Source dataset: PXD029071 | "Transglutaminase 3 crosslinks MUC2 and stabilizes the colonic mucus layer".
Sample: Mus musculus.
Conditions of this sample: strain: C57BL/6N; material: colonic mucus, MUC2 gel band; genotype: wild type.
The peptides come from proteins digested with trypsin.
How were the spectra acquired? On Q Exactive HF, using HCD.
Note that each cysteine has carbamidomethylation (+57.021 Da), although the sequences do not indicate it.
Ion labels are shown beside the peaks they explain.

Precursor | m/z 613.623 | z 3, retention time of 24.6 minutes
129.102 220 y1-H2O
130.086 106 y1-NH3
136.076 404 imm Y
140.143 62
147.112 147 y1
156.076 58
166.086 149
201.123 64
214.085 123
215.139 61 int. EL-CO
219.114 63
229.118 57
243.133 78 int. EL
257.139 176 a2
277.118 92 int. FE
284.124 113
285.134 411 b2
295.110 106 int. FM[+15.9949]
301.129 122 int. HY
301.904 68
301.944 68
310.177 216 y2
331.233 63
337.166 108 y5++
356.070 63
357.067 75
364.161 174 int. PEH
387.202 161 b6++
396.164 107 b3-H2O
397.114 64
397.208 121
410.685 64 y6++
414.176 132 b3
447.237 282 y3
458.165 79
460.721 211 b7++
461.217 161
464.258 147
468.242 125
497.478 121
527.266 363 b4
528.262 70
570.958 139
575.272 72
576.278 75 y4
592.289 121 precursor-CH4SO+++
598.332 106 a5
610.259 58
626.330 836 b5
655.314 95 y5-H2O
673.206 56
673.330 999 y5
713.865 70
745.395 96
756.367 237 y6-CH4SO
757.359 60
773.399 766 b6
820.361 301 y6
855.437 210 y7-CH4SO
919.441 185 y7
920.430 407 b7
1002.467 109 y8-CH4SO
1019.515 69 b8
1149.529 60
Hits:
- HFELVFM[+15.9949]VM[+15.9949]PEHYK (confidence 0.99)
Formula: C86H123N19O22S2 | Monoisotopic mass: 1837.8531 Da | Share of listed intensity explained: 77% | Bond coverage: 12 of 13 | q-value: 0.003 | Observed mass: 1837.847 Da